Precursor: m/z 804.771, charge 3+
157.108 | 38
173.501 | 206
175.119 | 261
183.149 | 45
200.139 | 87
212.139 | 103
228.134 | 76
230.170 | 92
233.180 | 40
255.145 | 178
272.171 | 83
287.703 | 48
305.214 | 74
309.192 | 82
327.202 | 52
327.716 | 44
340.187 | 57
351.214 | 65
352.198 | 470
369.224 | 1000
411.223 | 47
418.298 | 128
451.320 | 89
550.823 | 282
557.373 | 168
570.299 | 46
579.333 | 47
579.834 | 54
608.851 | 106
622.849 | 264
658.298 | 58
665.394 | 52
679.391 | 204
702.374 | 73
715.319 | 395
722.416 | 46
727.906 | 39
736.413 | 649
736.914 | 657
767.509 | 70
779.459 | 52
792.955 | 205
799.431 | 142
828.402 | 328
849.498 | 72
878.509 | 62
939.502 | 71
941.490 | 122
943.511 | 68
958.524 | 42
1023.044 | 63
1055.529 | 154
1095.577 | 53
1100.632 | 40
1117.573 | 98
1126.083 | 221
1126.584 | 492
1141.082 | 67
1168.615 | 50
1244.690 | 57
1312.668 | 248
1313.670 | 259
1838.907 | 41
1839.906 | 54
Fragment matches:
ion	m/z
y1	175.119
y2	272.171
y3	369.224
y5	658.298
y6	715.319
y7	828.402
y8	941.490
y9	1055.529
y10	1168.615
y12	1312.668
y17	1838.907
b1	418.298
b2²⁺	287.703
b7	1100.632
b7²⁺	550.823
b8²⁺	579.333
b9	1244.690
b9²⁺	622.849
b10²⁺	679.391
b11²⁺	736.413
b12²⁺	792.955
b13²⁺	849.498
y1-H2O	157.108
y2-NH3	255.145
y3-H2O	351.214
y3-NH3	352.198
b2-NH3	557.373
b3-NH3²⁺	327.716
b4-NH3	767.509
b11-NH3²⁺	727.906
internal LN-CO	200.139
internal LN	228.134
intact tag	305.214
b8²⁺+i	579.834
b11²⁺+i	736.914
y12+i	1313.670
y17+i	1839.906
Shortlist:
#1 [+304.2071]-IRPLNSDGSLNLLGC[+57.0215]EPPR - almost certain, 99%
Molecular formula: C97[13C]7H175N29[15N]2O32S; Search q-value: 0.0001; Species: Rattus norvegicus

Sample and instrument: The sample originates from Rattus norvegicus. Sample conditions: material: whole brain. The protease here was trypsin. Acquisition details: instrument Orbitrap Fusion, fragmentation HCD.